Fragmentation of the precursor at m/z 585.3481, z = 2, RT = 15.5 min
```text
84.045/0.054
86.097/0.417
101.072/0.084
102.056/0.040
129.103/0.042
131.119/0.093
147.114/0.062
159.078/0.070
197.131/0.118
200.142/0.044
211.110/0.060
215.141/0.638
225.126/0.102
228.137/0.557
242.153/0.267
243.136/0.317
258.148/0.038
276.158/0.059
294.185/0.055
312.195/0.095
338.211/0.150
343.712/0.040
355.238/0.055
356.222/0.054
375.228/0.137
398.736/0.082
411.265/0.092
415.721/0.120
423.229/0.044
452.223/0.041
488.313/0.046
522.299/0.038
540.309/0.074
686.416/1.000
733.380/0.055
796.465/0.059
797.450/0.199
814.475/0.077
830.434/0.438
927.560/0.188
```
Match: EILQPTIVEK - 99%
Elemental formula: C53H92N12O17
Monoisotopic mass: 1168.6703 Da
Backbone bonds with an ion: 7 of 9
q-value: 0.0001
Source protein: Methylenetetrahydrofolate reductase 2 (MET13, P53128)
Residues: 527-536
Neutral mass: 1168.682 Da
Stretches of unproven order: E1-I2, P5-T6
Annotation:
mz,ion
147.11,y1 +K
276.16,y2 +E
375.23,y3 +V
488.31,y4 +I
686.42,y6 +PT
343.71,y6++
814.48,y7 +Q
927.56,y8 +L
243.14,b2 +EI
356.22,b3 +L
129.10,y1-H2O
258.15,y2-H2O
796.47,y7-H2O
797.45,y7-NH3
398.74,y7-H2O++
225.13,b2-H2O
338.21,b3-H2O
102.06,a1
215.14,a2
242.15,internal LQ
294.19,internal PTI-H2O
312.20,internal PTI
355.24,internal ILQ
411.27,internal PTIV
540.31,internal PTIVE
84.05,immonium E-H2O
86.10,immonium L/I
101.07,immonium Q

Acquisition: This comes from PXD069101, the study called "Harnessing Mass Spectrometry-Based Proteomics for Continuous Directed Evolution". Sample species: Saccharomyces cerevisiae. Recorded for this sample: method: nano C18 LC, Orbitrap Fusion DDA, label-free. Proteolytic enzyme: trypsin. Fragmentation was done with HCD.